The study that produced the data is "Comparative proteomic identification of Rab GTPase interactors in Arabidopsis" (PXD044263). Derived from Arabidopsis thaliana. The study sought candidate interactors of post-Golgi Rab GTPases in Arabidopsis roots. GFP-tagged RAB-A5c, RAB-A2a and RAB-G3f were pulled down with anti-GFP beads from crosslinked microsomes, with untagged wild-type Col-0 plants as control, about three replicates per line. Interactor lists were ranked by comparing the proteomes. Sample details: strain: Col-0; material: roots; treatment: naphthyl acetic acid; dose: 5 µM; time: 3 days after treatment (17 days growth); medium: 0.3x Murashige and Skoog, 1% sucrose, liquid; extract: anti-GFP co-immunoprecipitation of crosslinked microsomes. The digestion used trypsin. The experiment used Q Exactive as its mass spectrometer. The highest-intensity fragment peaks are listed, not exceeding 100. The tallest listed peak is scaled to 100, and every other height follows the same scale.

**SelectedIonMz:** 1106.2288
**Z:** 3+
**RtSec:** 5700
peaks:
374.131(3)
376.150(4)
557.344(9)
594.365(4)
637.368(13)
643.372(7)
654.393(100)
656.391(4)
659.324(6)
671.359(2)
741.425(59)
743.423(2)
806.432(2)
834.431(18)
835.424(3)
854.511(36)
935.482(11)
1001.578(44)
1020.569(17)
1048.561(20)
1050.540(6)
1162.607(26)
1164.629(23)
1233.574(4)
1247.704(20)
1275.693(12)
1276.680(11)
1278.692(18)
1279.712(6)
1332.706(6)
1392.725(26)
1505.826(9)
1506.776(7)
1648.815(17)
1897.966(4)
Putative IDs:
1) LRQC[+57.0215]LYTINIGSNDYLNNYFLSPPTLAR (0.99)
Molecular formula: C149H230N40O44S; Monoisotopic mass: 3315.6710 Da; Share of listed intensity explained: 86%; Bonds covered: 18 of 27
Annotation: 557.344: y(5), 654.393: y(6), 741.425: y(7), 854.511: y(8), 1001.578: y(9), 1164.629: y(10), 1278.692: y(11), 1392.725: y(12), 1505.826: y(13), 1897.966: y(16), 671.359: b(5), 834.431: b(6), 935.482: b(7), 1048.561: b(8), 1162.607: b(9), 1275.693: b(10), 1332.706: b(11), 1648.815: b(14), 637.368: y(6)-NH3, 643.372: a(5), 806.432: a(6), 1020.569: a(8), 374.131: internal-GSND